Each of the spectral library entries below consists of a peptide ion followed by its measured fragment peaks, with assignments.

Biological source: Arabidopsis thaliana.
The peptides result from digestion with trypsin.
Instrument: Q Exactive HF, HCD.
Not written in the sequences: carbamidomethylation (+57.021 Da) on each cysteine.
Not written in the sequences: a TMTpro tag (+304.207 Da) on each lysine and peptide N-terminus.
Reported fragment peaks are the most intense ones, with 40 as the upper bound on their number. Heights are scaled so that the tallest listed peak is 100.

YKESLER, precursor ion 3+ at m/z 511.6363
102.055 8 imm. E
110.072 42
112.087 13 imm. R-17
114.092 9
116.071 10
136.076 9 imm. Y
158.093 14 y1-17
175.119 100 y1
230.171 34
232.178 9
269.125 8
305.215 27 intact tag
388.288 15
420.241 7
450.794 10 b2^2
451.321 26
468.279 11 b1
504.278 35 y4
515.316 14 b3^2
558.831 16 b4^2
633.319 7 y5
686.881 11
687.381 17
687.881 18
688.384 26
688.888 33
689.390 35
1201.659 9
1204.670 8
1205.671 14
1212.663 22
1214.660 25
1216.676 20
1218.678 40
1220.685 42
1222.693 51
1224.691 39
1246.672 9
1248.682 11
1250.687 9
Certainty: very strong